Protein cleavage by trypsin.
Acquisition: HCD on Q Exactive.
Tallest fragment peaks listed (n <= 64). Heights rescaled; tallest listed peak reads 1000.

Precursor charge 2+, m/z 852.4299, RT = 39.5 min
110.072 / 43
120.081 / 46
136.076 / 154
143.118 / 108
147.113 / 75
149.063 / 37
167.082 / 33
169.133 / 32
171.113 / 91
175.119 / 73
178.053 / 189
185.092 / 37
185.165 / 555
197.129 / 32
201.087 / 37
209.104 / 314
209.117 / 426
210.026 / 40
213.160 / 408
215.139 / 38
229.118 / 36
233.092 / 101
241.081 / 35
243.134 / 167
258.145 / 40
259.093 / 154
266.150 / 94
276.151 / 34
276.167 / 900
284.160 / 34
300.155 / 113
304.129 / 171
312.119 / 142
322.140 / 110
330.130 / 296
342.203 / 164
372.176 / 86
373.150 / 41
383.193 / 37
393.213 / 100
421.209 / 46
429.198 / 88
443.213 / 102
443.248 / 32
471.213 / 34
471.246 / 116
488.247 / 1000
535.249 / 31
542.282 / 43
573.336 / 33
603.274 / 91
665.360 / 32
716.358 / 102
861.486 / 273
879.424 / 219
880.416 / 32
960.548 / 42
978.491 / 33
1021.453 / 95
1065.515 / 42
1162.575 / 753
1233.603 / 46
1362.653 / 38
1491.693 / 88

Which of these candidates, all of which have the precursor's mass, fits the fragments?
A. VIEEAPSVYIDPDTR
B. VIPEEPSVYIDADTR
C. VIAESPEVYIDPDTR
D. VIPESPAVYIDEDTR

A fits best. Looking at matched b and y ions, we get 16 for A, 5 for B, 9 for C and 4 for D.

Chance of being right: 0.99
Marked peaks: 136.076 Y immonium, 167.082 int(PS-H2O), 175.119 y1, 185.092 int(PS), 185.165 a2, 201.087 int(EA), 213.160 b2, 215.139 int(IE-CO), 229.118 int(ID), 241.081 int(EE-H2O), 243.134 int(IE), 259.093 int(EE), 266.150 int(PSV-H2O), 276.167 y2, 284.160 int(PSV), 312.119 int(EEA-H2O), 330.130 int(EEA), 342.203 b3, 372.176 int(IEE), 443.213 int(IEEA), 443.248 a4, 471.246 b4, 488.247 y4, 542.282 b5, 603.274 y5, 716.358 y6, 879.424 y7, 978.491 y8, 1065.515 y9, 1162.575 y10, 1233.603 y11, 1362.653 y12, 1491.693 y13